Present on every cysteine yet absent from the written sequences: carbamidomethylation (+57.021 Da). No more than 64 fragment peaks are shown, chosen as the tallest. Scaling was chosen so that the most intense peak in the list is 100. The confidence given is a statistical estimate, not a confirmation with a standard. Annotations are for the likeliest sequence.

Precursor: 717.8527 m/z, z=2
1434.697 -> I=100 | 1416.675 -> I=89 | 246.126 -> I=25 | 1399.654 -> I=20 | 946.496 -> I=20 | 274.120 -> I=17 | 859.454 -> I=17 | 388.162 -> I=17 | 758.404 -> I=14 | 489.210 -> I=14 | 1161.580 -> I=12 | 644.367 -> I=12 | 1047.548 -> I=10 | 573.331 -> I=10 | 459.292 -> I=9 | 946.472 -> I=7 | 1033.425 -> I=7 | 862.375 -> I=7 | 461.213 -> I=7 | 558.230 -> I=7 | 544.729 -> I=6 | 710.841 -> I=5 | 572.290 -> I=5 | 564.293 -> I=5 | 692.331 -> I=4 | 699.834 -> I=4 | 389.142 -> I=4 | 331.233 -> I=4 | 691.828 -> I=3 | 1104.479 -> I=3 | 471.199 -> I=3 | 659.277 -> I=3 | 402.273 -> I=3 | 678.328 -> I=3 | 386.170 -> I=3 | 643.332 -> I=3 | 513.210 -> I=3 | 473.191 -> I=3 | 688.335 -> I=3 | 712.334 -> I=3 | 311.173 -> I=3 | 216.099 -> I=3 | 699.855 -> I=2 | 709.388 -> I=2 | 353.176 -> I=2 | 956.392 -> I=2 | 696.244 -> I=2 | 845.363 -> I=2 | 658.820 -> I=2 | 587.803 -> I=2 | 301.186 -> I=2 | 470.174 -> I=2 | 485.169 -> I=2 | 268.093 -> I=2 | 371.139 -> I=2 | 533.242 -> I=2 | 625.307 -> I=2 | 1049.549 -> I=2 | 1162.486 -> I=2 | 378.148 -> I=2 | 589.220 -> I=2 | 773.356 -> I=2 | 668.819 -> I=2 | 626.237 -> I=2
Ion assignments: y3+ +IAK = 331.233; y4+ +A = 402.273; y5+ +G = 459.292; y6+ +N = 573.331; y7+ +A = 644.367; y8+ +N = 758.404; y9+ +T = 859.454; y10+ +S = 946.496; y11+ +T = 1047.548; y12+ +N = 1161.580; b2+ +CL = 274.120; b3+ +N = 388.162; b4+ +T = 489.210; b8+ = 862.375; b10+ +NG = 1033.425; b11+ +A = 1104.479; y12-H2O++ = 572.290; b3-NH3+ = 371.139; b4-H2O+ = 471.199; b5-H2O+ = 558.230; b6-H2O+ = 659.277; b8-NH3+ = 845.363; a2+ = 246.126; a4+ = 461.213; precursor+ = 1434.697
Interpretation: CLNTSTNANGAIAK
Match confidence: 0.99
Theoretical neutral mass: 1433.6933 Da | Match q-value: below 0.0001 | Species: Saccharomyces cerevisiae | Observed mass: 1433.691 Da

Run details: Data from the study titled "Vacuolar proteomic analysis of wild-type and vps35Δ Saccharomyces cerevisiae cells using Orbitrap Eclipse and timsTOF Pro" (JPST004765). Species of origin: Saccharomyces cerevisiae. Label-free proteomics of vacuoles isolated from wild-type and vps35Δ (retromer-deficient) Saccharomyces cerevisiae BY4741 cells harvested at stationary phase. The aim is to identify retromer cargoes that accumulate on vacuoles when retromer fails and that promote vacuolar membrane curvature linked to lipid droplet degradation. Sample conditions: strain: BY4741; material: isolated vacuoles; genotype: wild type; time: stationary phase. Proteolytic enzyme: trypsin.